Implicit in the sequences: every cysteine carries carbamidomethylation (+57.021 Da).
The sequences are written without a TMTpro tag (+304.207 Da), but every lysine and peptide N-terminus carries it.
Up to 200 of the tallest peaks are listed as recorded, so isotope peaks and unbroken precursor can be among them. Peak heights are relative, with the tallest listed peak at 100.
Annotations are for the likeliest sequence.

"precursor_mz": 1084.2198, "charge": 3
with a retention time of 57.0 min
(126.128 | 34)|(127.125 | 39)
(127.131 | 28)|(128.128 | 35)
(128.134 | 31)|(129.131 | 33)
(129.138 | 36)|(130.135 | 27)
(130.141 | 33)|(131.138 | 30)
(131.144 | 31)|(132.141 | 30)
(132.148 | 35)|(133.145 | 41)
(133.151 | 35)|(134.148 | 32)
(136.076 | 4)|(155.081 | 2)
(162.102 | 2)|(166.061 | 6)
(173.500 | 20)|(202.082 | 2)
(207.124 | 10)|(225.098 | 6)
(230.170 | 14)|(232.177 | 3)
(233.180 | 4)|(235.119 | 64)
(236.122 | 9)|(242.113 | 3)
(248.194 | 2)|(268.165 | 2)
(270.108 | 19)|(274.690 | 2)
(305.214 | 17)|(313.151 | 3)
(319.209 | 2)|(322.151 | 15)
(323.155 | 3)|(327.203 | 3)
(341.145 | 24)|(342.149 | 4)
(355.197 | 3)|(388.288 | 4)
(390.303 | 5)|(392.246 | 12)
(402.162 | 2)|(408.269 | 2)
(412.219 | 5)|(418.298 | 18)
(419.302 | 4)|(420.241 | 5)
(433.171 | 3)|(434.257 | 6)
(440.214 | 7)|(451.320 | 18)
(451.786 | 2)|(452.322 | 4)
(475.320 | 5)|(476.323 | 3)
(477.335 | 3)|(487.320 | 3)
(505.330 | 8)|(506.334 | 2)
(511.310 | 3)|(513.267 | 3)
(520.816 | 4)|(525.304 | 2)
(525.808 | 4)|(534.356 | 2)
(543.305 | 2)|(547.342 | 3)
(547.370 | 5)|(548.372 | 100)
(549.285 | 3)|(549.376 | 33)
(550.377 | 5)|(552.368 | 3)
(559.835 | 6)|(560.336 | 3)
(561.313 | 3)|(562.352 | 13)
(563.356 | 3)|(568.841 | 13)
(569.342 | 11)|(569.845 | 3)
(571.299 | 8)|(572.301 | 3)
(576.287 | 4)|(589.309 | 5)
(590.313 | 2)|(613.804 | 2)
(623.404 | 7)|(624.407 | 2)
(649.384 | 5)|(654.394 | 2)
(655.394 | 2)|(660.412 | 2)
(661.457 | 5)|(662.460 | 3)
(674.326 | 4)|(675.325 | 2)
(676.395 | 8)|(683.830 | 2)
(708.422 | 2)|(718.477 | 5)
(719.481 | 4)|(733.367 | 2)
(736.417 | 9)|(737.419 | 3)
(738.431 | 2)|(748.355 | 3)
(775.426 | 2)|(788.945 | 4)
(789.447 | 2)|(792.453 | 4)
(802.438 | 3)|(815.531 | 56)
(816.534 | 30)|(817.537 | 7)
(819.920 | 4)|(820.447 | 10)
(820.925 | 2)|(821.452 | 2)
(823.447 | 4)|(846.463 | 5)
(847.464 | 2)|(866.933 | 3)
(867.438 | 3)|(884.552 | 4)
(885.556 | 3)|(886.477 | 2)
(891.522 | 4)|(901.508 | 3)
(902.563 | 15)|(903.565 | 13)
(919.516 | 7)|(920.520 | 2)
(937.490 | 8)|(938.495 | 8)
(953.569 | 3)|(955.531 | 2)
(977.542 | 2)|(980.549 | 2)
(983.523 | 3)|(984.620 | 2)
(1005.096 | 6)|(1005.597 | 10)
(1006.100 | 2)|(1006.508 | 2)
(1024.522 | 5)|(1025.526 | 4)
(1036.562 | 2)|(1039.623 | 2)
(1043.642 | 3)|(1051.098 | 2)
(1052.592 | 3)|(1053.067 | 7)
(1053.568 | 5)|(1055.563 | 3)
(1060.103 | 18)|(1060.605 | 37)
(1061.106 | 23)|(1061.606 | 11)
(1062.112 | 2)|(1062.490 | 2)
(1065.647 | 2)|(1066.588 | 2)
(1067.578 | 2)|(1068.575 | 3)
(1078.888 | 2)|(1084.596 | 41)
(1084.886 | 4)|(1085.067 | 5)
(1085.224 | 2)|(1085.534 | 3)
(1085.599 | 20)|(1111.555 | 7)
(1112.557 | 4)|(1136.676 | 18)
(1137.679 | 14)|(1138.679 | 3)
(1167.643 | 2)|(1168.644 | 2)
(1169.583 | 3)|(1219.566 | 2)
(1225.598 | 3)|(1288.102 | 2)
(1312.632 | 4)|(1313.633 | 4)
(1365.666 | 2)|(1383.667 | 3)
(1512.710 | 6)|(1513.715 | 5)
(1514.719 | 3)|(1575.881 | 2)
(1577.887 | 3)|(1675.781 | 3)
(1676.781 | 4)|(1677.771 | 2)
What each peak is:
- 451.32: y1 +K
- 548.37: y2 +P
- 274.69: y2 2+
- 661.46: y3 +L
- 718.48: y4 +G
- 815.53: y5 +P
- 408.27: y5 2+
- 902.56: y6 +S
- 451.79: y6 2+
- 1039.62: y7 +H
- 1136.68: y8 +P
- 568.84: y8 2+
- 1575.88: y13
- 418.30: b1 +L
- 475.32: b2 +G
- 562.35: b3 +S
- 649.38: b4 +S
- 736.42: b5 +S
- 823.45: b6 +S
- 937.49: b7 +N
- 1024.52: b8 +S
- 1111.56: b9 +S
- 1225.60: b11 +GG
- 1312.63: b12 +S
- 1383.67: b13 +A
- 1512.71: b14 +E
- 1675.78: b15 +Y
- 884.55: y6-H2O
- 511.31: y7-H2O 2+
- 559.84: y8-H2O 2+
- 1006.51: b8-H2O
- 1365.67: b13-H2O
- 390.30: a1
- 534.36: a3
- 708.42: a5
- 155.08: int. PG
- 202.08: int. SN
- 207.12: int. PH-CO
- 225.10: int. HS
- 235.12: int. PH
- 242.11: int. SPG
- 268.17: int. AVP
- 270.11: int. PGD
- 322.15: int. PHS
- 341.15: int. PGDA
- 355.20: int. SPGL
- 433.17: int. YPGD
- 440.21: int. PGDAV
- 589.31: int. PHSPGL
- 136.08: immonium Y
- 305.21: intact tag
- 126.13: reporter ion
- 127.13: reporter ion
- 127.13: reporter ion
- 128.13: reporter ion
- 128.13: reporter ion
- 129.13: reporter ion
- 129.14: reporter ion
- 130.14: reporter ion
- 130.14: reporter ion
- 131.14: reporter ion
- 131.14: reporter ion
- 132.14: reporter ion
- 132.15: reporter ion
- 133.15: reporter ion
- 133.15: reporter ion
- 134.15: reporter ion
- 236.12: int. PH 13C
- 323.16: int. PHS 13C
- 342.15: int. PGDA 13C
- 419.30: b1 13C
- 452.32: y1 13C
- 476.32: b2 13C
- 549.38: y2 13C
- 550.38: y2 13C2
- 560.34: y8-H2O 2+ 13C
- 563.36: b3 13C
- 569.34: y8 2+ 13C
- 569.85: y8 2+ 13C2
- 590.31: int. PHSPGL 13C
- 662.46: y3 13C
- 719.48: y4 13C
- 737.42: b5 13C
- 816.53: y5 13C
- 817.54: y5 13C2
- 885.56: y6-H2O 13C
- 903.57: y6 13C
- 938.50: b7 13C
- 1025.53: b8 13C
- 1112.56: b9 13C
- 1137.68: y8 13C
- 1138.68: y8 13C2
- 1313.63: b12 13C
- 1513.72: b14 13C
- 1514.72: b14 13C2
- 1676.78: b15 13C
- 1677.77: b15 13C2
Interpretation: LGSSSSNSSGGSAEYPGDAVPHSPGLPK
Confidence: secure, 99%
Other candidates: none in contention
Bond coverage: 22 of 27 | Protein: Pancreatic progenitor cell differentiation and proliferation factor (Ppdpf, Q5PR01) | Protein's organism: Rattus norvegicus

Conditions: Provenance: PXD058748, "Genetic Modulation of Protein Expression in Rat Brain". The sample analysed here came from Rattus norvegicus. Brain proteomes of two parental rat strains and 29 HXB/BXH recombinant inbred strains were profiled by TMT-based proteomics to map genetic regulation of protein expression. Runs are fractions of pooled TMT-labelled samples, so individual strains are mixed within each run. Conditions of this sample: material: whole brain. Protease: trypsin. Fragmentation: HCD; instrument: Orbitrap Fusion.